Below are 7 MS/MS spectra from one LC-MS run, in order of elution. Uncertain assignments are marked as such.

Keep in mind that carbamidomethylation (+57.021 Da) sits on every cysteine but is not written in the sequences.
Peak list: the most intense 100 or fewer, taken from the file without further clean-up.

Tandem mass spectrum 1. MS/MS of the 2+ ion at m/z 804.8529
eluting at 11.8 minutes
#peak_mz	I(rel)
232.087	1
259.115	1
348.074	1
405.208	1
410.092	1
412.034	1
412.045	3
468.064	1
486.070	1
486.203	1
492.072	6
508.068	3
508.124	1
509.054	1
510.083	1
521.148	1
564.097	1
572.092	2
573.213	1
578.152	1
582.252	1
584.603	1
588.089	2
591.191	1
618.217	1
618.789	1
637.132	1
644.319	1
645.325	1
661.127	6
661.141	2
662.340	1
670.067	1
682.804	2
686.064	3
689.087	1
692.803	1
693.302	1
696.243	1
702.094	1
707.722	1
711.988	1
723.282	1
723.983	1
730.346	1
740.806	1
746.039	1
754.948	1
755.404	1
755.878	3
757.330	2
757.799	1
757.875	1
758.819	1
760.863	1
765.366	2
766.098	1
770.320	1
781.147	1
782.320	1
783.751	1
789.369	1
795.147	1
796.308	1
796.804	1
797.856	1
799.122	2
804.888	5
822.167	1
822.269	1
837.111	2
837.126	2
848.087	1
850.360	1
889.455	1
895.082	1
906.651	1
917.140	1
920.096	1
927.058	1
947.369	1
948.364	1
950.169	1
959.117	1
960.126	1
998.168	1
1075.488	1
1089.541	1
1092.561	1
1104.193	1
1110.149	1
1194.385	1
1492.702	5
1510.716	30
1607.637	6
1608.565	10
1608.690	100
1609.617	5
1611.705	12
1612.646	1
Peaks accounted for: y5 662.340, y7 +VQ 889.455, y9 +AE 1089.541, y12^2 +GAS[Phospho] 692.803, b6 591.191, b9 +EVQ 947.369, y5-H2O 644.319, b13-H3PO4^2 682.804, b13-NH3^2 723.282, prec 1608.690, y5-H2O iso1 645.325, y12^2 iso1 693.302
Candidate: HSGAS[Phospho]AEVQKEEEK - very low / HS[Phospho]GASAEVQKEEEK - very low
The peaks do not settle the modification site.
Measured neutral mass: 1607.691 Da

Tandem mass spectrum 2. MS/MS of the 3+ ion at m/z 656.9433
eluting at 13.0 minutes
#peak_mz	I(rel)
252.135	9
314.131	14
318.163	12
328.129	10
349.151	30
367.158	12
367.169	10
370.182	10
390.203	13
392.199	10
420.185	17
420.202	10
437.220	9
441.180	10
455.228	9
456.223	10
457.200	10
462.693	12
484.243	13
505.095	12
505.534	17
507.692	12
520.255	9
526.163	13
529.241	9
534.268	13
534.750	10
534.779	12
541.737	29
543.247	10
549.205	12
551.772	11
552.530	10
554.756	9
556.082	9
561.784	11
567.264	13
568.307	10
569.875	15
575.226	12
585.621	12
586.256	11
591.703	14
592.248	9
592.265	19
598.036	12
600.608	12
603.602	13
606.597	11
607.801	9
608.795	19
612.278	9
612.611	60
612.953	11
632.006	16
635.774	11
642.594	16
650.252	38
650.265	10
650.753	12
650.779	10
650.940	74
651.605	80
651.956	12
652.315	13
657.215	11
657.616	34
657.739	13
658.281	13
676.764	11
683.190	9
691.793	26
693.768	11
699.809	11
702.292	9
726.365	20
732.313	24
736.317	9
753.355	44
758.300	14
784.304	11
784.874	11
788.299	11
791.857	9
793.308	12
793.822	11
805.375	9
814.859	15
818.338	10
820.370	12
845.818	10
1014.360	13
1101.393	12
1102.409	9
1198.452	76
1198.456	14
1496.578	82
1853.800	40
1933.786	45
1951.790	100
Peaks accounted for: y6 732.313, y8 +TT[Phospho] 1014.360, y8^2 507.692, y9 +S 1101.393, y10 +P 1198.456, y11^2 +T 650.252, y12^2 +S 693.768, y14^2 +AQ 793.308, b5 455.228, b14^2 736.317, y13-H2O 1496.578, y14-H2O^2 784.304, b4-NH3 367.158, b5-H2O 437.220, b7-H2O 652.315, b8-H2O 753.355, prec-H2O^3 650.940, y11^2 iso1 650.753
Candidate: QPASAQSTPSTT[Phospho]PHSS[Phospho]PK - low / QPASAQSTPSTT[Phospho]PHS[Phospho]SPK - very low / QPASAQSTPST[Phospho]TPHSS[Phospho]PK - very low
The peaks do not settle the modification site.
Measured neutral mass: 1967.808 Da

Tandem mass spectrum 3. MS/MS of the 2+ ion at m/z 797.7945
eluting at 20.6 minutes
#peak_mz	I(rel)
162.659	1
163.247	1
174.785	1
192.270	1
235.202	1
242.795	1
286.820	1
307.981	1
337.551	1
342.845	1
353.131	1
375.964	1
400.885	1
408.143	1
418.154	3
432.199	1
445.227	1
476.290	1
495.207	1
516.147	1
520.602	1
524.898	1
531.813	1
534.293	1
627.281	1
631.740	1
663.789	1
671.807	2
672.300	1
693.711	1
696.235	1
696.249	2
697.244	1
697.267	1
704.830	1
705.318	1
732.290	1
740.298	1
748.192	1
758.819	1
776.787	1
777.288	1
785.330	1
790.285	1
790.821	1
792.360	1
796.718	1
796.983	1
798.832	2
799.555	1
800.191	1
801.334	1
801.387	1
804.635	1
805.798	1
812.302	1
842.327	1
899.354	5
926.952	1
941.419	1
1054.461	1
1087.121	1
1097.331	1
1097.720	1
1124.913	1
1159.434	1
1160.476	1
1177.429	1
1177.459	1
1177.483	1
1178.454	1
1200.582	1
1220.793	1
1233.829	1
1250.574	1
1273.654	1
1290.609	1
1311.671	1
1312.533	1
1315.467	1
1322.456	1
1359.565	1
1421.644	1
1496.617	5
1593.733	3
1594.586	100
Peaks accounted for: y2 +Y[Phospho]R 418.154, y4 +YD 696.249, b7 899.354, b9 +YD 1177.429, y3-NH3 516.147, b9-H2O 1159.434, prec 1594.586
Candidate: GYDRYEDYDY[Phospho]R - low / GYDRYEDY[Phospho]DYR - very low
The peaks do not settle the modification site.
Measured neutral mass: 1593.574 Da

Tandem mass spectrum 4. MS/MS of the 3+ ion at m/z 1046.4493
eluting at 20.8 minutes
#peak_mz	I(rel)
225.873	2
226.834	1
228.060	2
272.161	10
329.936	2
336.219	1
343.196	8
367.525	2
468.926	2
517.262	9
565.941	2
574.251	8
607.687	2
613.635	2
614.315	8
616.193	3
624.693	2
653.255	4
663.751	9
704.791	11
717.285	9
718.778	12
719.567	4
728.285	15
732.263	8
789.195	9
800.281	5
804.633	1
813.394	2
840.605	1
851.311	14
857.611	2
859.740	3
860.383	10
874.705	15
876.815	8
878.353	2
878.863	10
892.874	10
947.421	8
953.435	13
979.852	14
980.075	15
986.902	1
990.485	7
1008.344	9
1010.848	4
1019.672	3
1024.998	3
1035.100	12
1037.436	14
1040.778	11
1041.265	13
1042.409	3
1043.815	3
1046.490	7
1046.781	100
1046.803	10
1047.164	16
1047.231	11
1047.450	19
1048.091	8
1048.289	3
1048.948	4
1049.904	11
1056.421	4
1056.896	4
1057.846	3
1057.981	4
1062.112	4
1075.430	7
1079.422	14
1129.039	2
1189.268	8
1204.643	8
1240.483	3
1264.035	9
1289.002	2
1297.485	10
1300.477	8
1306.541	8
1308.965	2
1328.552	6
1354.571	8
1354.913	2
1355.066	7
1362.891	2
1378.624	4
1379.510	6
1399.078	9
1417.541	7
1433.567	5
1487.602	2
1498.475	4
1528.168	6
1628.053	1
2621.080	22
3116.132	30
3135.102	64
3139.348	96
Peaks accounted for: y22 2621.080, y23^2 +S 1354.571, b3 +SLA 272.161, b4 +A 343.196, b6 +SS 517.262, b7 +P 614.315, b27-NH3^2 1487.602, prec-NH3^3 1040.778, y23^2 iso1 1355.066
Candidate: SLAASSPPPCSQPSQCPEEKPQESS[Phospho]PM[Oxidation]K - low / SLAASSPPPCSQPSQCPEEKPQES[Phospho]SPM[Oxidation]K - very low
The peaks do not settle the modification site.
Measured neutral mass: 3136.326 Da

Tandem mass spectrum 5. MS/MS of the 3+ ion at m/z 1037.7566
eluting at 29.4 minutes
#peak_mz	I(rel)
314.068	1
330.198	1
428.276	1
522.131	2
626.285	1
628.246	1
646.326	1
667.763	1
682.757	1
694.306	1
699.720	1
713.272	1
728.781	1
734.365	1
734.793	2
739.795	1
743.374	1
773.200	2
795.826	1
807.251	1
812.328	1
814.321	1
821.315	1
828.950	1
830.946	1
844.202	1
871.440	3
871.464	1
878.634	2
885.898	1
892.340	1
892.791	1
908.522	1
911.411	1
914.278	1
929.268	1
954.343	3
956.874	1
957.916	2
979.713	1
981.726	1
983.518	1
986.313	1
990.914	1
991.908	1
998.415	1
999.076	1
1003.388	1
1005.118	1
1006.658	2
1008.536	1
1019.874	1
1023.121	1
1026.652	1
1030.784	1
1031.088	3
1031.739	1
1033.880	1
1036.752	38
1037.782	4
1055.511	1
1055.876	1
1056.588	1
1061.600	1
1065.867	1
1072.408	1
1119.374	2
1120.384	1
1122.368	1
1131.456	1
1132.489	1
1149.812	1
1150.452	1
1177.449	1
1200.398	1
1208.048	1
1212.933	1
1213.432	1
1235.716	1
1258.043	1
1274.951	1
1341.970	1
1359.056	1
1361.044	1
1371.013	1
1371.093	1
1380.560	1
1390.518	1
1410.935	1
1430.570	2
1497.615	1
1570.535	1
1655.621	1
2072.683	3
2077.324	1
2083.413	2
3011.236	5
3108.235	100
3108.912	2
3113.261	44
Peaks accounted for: y7 814.321, y13^2 728.781, y18^2 990.914, y21^2 +EDE 1177.449, y25^2 1371.013, b10 1131.456, b26-NH3^2 1380.560, prec-H2O^3 1031.739
Candidate: LWAQDGSEDEPPKDSDGEDPET[Phospho]AAVGCR - low
Measured neutral mass: 3110.248 Da

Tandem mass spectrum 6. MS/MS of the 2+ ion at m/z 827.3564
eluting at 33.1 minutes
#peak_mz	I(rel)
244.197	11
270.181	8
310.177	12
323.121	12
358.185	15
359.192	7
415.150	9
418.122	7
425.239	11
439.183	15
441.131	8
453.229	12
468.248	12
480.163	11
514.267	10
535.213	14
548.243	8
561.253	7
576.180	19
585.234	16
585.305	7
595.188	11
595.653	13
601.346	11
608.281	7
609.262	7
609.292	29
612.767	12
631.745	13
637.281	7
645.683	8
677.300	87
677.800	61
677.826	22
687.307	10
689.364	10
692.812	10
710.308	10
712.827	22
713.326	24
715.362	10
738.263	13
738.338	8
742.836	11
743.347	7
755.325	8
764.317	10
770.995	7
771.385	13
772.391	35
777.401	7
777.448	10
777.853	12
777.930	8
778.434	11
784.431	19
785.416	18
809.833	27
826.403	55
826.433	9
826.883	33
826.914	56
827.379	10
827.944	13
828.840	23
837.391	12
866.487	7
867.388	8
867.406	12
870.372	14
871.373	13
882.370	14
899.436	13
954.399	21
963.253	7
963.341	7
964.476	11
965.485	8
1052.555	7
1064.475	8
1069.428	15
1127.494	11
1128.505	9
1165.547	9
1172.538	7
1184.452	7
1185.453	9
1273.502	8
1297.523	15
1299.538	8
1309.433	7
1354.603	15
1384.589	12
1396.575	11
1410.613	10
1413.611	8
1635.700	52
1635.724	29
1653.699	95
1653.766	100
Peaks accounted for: y2 +YK 310.177, y4 +SA 468.248, y8 954.399, y9 +D 1069.428, y9^2 535.213, y10 +D 1184.452, y11 +L 1297.523, y12 +I 1410.613, b11 1273.502, b4-NH3 453.229, prec 1653.699, y10 iso1 1185.453
Candidate: QDILDDSGY[Phospho]VSAYK - fairly high
Backbone bonds with an ion: 8 of 13; Measured neutral mass: 1652.698 Da; Residues the ladder does not order: Q1-D2, S7-V10, Y13-K14

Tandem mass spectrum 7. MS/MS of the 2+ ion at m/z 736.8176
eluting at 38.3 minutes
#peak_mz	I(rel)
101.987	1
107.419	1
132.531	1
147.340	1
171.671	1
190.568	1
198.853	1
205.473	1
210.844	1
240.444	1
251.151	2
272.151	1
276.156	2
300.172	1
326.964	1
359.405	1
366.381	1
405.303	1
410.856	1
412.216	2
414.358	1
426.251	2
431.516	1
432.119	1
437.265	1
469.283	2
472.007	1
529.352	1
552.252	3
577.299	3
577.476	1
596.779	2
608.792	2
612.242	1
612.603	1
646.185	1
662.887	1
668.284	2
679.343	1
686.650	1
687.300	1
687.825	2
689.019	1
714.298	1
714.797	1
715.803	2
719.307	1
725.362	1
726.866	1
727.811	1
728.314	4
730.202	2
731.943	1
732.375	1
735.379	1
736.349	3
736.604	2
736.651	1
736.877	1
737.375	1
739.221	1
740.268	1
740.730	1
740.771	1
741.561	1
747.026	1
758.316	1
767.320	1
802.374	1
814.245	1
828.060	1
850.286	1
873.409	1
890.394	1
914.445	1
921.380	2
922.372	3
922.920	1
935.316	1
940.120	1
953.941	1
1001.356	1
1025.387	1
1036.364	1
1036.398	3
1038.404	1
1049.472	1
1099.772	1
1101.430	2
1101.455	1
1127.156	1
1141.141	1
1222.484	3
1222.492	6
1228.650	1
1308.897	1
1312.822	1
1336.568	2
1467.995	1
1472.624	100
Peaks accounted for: y2 +EK 276.156, y5 +FGP 577.299, y7 +Y[Phospho]T 921.380, y8 +D 1036.398, y9 +W 1222.484, y10^2 +L 668.284, b2 +HL 251.151, b4 +WD 552.252, y4-H2O 412.216, b7-H2O 1025.387, prec-H3PO4^2 687.825, prec-H2O^2 727.811, prec-NH3^2 728.314, prec 1472.624
Candidate: HLWDY[Phospho]TFGPEK - fairly high / HLWDYT[Phospho]FGPEK - very low
The peaks do not settle the modification site.
Backbone bonds with an ion: 6 of 10; Measured neutral mass: 1471.621 Da; Residues the ladder does not order: Y5-T6, F7-P9, E10-K11

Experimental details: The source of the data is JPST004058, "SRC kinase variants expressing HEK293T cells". In terms of species, the sample is from Homo sapiens. Conditions of this sample: strain: HEK293T; material: cell lysate; extract: TiO2 phosphopeptide enrichment. The digestion used trypsin.